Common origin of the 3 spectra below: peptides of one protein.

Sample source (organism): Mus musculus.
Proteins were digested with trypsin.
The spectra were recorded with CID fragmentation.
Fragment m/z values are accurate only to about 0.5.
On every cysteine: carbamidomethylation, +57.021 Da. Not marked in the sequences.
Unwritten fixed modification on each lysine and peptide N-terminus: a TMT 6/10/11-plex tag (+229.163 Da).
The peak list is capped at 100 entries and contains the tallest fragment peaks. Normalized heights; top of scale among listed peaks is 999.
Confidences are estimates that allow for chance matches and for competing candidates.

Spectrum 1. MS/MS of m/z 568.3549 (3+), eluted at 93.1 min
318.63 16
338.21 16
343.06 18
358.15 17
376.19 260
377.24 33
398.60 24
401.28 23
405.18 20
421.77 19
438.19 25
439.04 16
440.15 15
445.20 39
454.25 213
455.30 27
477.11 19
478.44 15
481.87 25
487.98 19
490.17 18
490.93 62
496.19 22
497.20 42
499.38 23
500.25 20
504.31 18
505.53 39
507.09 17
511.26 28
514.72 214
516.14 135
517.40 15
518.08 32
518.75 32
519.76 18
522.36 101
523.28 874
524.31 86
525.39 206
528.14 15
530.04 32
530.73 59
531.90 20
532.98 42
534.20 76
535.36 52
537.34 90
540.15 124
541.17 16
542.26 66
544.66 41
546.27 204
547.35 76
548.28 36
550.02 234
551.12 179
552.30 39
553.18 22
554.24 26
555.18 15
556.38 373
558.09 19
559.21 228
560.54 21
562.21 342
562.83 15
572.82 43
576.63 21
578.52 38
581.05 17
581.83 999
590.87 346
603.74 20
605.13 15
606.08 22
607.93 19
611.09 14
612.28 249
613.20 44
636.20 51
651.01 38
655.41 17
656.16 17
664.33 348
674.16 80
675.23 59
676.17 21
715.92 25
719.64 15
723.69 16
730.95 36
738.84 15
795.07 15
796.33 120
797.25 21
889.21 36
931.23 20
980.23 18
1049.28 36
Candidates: {"IVGIPSPSSLFK": "confident"}
Ion assignments: b10-H2O++ at 581.83, y2 at 523.28, b11++ at 664.33, b10++ at 590.87, p-H2O+++ at 562.21, y1 at 376.19, b4 at 612.28, y6++ at 454.25, b9-H2O++ at 525.39, y8++ at 546.27, b6 at 796.33, y8-H2O++ at 537.34, y2 isotope at 524.31, y3 at 636.20, b4 isotope at 613.20, y1 isotope at 377.24, b3 at 499.38, b6 isotope at 797.25

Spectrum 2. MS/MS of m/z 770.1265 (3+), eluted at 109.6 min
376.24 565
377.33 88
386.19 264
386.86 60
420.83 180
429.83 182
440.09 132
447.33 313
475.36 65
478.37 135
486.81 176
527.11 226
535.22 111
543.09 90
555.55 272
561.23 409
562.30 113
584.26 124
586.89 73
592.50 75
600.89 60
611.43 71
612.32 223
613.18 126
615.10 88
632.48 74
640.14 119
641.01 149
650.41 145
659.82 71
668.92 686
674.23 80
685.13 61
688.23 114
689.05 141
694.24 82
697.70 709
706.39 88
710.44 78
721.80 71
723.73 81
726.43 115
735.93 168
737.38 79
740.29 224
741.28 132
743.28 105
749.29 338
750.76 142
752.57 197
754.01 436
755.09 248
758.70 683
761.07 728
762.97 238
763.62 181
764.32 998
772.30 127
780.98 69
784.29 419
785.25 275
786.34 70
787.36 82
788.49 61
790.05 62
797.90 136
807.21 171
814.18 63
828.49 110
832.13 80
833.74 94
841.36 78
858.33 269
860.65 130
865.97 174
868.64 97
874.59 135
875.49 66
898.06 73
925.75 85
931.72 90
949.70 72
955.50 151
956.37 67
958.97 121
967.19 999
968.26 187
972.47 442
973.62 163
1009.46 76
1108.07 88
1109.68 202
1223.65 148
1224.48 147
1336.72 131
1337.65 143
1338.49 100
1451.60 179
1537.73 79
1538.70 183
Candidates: {"LQLLSPQVDINSPINAK": "confident"}
Ion assignments: b16++ at 967.19, p-H2O+++ at 764.32, b10++ at 668.92, y1 at 376.24, y7 at 972.47, y12-H2O++ at 754.01, b5 at 784.29, y3 at 561.23, y2 at 447.33, b5 isotope at 785.25, y6 at 858.33, y5++ at 386.19, y12++ at 762.97, b9++ at 612.32, y6++ at 429.83, y7++ at 486.81, y7 isotope at 973.62, y7-NH3 at 955.50, b9 at 1223.65, y10++ at 650.41, b14++ at 874.59, b10 at 1336.72, b3 at 584.26, y3 isotope at 562.30, b15++ at 931.72, y1 isotope at 377.33, y4 at 674.23, b12 at 1537.73, y6-NH3 at 841.36, b7 at 1009.46, b10-H2O++ at 659.82, y7-NH3 isotope at 956.37, y9++ at 600.89

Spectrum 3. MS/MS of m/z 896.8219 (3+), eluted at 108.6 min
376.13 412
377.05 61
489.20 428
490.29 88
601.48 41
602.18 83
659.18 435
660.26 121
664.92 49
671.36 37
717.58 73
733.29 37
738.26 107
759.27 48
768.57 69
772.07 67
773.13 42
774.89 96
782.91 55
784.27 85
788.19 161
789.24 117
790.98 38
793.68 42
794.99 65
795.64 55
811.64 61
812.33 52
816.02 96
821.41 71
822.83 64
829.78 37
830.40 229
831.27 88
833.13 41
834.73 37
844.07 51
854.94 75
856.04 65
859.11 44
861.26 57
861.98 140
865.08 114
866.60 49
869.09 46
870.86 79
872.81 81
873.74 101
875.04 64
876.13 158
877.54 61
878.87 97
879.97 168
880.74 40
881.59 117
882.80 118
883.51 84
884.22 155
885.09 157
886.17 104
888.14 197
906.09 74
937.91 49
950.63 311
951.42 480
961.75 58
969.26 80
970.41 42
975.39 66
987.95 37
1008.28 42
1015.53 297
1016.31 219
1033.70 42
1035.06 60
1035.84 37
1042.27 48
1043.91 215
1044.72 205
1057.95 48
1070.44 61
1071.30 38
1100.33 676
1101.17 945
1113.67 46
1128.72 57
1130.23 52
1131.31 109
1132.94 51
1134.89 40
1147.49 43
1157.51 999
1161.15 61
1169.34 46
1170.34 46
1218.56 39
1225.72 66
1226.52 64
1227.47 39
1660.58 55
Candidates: {"NEAEVINMSEELAQLEGILK": "confident"}
Ion assignments: b19++ at 1157.51, y8 or b18++ at 1100.33, b15++ at 951.42, y4 at 659.18, y2 at 489.20, y1 at 376.13, b16++ at 1015.53, b13++ at 830.40, b17++ at 1043.91, y5 at 788.19, b6 or b14-H2O++ at 885.09, y6-NH3 at 884.22, y4 isotope at 660.26, b11++ at 738.26, y2 isotope at 490.29, y3 at 602.18, b5 at 772.07, y1 isotope at 377.05, b8 at 1130.23, b5 isotope at 773.13, y16++ at 1008.28

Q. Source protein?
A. FRY like transcription coactivator (Fryl, F8VQ05).